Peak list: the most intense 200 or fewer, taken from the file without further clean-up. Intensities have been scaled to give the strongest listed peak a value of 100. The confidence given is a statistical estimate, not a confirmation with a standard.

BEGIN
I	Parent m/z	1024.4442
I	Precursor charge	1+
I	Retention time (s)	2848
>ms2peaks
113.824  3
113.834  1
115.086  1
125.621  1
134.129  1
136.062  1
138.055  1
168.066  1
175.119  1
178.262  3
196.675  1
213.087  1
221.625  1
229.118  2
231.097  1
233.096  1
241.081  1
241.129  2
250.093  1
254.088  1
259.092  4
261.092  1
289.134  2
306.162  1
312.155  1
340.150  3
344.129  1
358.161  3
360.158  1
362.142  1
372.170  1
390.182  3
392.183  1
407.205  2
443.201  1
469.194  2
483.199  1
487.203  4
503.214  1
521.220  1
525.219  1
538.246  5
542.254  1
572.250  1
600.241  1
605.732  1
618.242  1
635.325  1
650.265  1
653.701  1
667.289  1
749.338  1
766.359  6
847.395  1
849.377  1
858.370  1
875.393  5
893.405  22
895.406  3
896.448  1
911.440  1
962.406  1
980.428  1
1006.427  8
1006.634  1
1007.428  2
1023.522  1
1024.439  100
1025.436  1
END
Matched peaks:
306.162  y2 +RM
407.205  y3 +T
538.246  y4 +M
667.289  y5 +E
766.359  y6 +V
895.406  y7 +E
259.092  b2 +EE
358.161  b3 +V
487.203  b4 +E
618.242  b5 +M
875.393  b7 +TR
521.220  y4-NH3
650.265  y5-NH3
749.338  y6-NH3
469.194  b4-H2O
858.370  b7-NH3
231.097  a2
847.395  a7
1006.427  prec-H2O
1024.439  prec
229.118  internal-EV
233.096  internal-MT
261.092  internal-EM
360.158  internal-VEM
1007.428  prec-H2O iso1
1025.436  prec iso1
Top hit: EEVEMTRM, 99%
Chemical formula: C40H69N11O16S2; Error: +0.4 ppm; Intensity explained: 73%; Bonds covered: 7 of 7; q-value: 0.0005; Organism: Homo sapiens; Measured neutral mass: 1023.437 Da; Residues whose order the peaks leave open: none

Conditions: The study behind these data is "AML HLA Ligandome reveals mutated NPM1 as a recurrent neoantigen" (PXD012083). The sample comes from Homo sapiens. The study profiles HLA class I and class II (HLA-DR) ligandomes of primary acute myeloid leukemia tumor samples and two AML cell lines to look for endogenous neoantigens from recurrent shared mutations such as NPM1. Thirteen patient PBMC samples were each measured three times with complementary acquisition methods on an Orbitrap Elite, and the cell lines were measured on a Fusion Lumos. Conditions of this sample: clinical group: acute myeloid leukemia; extract: HLA-bound peptides (immunoprecipitation). Measurement was carried out with no protease digestion. Fragment ions were generated by HCD.